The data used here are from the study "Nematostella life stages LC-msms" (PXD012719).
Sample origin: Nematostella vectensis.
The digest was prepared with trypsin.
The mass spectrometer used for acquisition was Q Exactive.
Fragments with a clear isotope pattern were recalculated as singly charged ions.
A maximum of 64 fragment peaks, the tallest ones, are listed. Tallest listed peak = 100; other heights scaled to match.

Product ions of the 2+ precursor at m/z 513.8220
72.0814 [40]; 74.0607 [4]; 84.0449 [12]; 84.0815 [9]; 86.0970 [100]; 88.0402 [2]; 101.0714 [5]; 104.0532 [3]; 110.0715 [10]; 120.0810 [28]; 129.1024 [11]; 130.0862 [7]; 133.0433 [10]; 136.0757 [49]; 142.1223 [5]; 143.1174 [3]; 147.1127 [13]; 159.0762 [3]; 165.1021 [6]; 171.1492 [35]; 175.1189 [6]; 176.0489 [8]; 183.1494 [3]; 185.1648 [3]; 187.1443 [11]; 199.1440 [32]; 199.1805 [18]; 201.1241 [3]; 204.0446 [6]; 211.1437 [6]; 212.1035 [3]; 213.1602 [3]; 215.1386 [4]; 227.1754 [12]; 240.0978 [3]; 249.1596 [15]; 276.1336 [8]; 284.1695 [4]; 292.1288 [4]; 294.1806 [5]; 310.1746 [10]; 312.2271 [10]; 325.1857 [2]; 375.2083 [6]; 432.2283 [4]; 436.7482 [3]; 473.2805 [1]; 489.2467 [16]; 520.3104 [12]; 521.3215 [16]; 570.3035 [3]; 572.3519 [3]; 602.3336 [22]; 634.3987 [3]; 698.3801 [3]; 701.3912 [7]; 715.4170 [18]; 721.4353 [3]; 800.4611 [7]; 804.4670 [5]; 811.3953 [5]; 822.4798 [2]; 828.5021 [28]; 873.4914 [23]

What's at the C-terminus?
K, lysine.

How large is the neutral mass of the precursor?
The expression (m/z − 1.00728) × 2 evaluates to 1025.629 Da.

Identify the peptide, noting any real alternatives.
#1 VVILIGGPMK [almost certain]

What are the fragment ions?
* 72.0814 = imm(V)
* 84.0815 = imm(K-NH3)
* 86.0970 = imm(L/I)
* 104.0532 = imm(M)
* 129.1024 = y1-H2O
* 130.0862 = y1-NH3
* 147.1127 = y1
* 171.1492 = a2
* 185.1648 = int VI-CO
* 199.1440 = b2
* 199.1805 = int IL-CO
* 212.1035 = int GGP
* 213.1602 = int VI
* 227.1754 = int IL
* 312.2271 = b3
* 325.1857 = int IGGP
* 375.2083 = y3
* 432.2283 = y4
* 489.2467 = y5
* 602.3336 = y6
* 715.4170 = y7
* 828.5021 = y8

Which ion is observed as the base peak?
The signal at m/z 86.0970 corresponds to imm(L/I), namely the immonium ion of leucine or isoleucine.

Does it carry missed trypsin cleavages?
No site was missed.

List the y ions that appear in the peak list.
y1, y3, y4, y5, y6, y7 and y8.

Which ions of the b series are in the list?
b2 and b3.